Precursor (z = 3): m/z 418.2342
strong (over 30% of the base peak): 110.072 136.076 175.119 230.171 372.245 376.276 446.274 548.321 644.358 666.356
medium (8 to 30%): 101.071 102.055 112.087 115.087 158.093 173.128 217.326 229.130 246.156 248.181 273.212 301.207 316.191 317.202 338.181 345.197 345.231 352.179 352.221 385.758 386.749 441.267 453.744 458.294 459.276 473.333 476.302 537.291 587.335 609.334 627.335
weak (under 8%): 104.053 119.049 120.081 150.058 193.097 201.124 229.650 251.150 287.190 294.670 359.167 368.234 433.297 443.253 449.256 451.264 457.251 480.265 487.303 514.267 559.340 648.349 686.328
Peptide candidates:
* [+229.1629]-AASQGYTVAR	very high, 99%
Mods: a TMT 6/10/11-plex tag on the N-terminus | Formula: C51[13C]4H90N15[15N]O17 | Mass error: +2.7 ppm | Residues whose order the peaks leave open: T7-V8
Ion assignments:
| m/z | ion |
|---|---|
| 136.08 | imm Y |
| 175.12 | y1 |
| 446.27 | y4 |
| 230.17 | tag ion |
| 372.25 | b2 |
| 666.36 | y6 |
| 644.36 | b5 |
| 459.28 | b3 |
| 246.16 | y2 |
| 441.27 | b3-H2O |
| 101.07 | imm Q |
| 301.21 | b1 |
| 158.09 | y1-NH3 |
| 587.34 | b4 |
| 609.33 | y5 |
| 273.21 | a1 |
| 229.13 | y2-NH3 |
| 112.09 | imm R-NH3 |
| 627.34 | b5-NH3 |
| 173.13 | TV-CO internal |
| 648.35 | y6-H2O |
| 201.12 | TV internal |
| 559.34 | a4 |

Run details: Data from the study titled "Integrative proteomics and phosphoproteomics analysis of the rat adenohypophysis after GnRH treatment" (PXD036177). The sample is from Rattus norvegicus. Conditions of this sample: material: adenohypophysis; multiplexed conditions: negative control and GnRH (gonadorelin) treated. The sample was digested using trypsin. MS instrument: Q Exactive HF | fragmentation: HCD.